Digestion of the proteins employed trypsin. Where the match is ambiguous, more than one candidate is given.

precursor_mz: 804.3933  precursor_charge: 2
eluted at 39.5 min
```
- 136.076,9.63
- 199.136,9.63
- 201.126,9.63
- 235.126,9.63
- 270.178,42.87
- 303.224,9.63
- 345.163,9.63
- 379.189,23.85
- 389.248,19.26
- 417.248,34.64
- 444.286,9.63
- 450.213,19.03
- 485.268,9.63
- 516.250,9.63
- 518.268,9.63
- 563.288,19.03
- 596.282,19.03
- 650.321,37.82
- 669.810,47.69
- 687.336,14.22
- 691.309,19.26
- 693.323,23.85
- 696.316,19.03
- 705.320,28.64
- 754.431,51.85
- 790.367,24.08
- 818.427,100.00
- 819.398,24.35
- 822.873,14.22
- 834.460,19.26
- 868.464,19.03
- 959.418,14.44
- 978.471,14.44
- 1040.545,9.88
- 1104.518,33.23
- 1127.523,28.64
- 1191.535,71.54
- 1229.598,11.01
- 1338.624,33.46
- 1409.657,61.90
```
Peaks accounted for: {"y4": 450.213, "y5": 563.288, "y6": 650.321, "y8": 818.427, "y11": 1104.518, "y12": 1191.535, "y12 2+": 596.282, "y13": 1338.624, "y13 2+": 669.810, "y14": 1409.657, "y14 2+": 705.320, "b3": 270.178, "b4": 417.248, "b8": 790.367, "b13": 1229.598, "y9-CH4SO": 868.464, "y14-H2O 2+": 696.316}
Peptide: VVAFSGDNPASLAGM[Oxidation]R (99%)
Modified residues: oxidation on M15; Molecular formula: C68H110N20O23S; Precursor error: -3.3 ppm; Explained intensity: 62%; Backbone bonds with an ion: 9 of 15; Neutral mass: 1606.772 Da